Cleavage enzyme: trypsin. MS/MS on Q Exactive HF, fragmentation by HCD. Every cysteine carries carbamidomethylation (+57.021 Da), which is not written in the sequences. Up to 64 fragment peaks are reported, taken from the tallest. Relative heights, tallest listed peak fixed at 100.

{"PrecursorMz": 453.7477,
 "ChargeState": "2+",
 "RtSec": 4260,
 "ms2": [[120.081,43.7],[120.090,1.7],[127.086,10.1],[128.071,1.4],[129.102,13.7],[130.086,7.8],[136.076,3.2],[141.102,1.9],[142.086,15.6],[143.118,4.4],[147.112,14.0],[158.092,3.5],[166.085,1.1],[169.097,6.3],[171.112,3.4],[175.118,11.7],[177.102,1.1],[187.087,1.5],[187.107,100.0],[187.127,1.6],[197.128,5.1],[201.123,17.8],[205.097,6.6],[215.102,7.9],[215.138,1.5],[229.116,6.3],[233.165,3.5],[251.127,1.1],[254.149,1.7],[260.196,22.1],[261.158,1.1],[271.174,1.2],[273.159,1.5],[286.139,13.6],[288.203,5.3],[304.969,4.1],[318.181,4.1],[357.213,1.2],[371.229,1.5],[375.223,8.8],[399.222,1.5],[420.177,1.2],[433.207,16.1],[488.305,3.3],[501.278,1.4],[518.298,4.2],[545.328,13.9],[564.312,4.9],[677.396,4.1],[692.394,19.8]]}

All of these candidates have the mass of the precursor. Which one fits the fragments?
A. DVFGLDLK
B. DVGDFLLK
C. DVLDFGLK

Selected: A, DVFGLDLK. In terms of matched b and y ions, the counts are 7 for A, 4 for B and 4 for C.

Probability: 0.99
Annotation: y1 +K = 147.112 | y2 +L = 260.196 | y3 +D = 375.223 | y4 +L = 488.305 | y5 +G = 545.328 | y6 +F = 692.394 | b2 +DV = 215.102 | y1-H2O = 129.102 | y1-NH3 = 130.086 | y3-H2O = 357.213 | a2 = 187.107 | int(GL-CO) = 143.118 | int(GL) = 171.112 | int(FG-CO) = 177.102 | int(LD-CO) = 201.123 | int(FG) = 205.097 | int(LD) = 229.116 | int(GLD) = 286.139 | int(FGL) = 318.181 | int(GLDL) = 399.222 | int(FGLD) = 433.207 | Imm-F = 120.081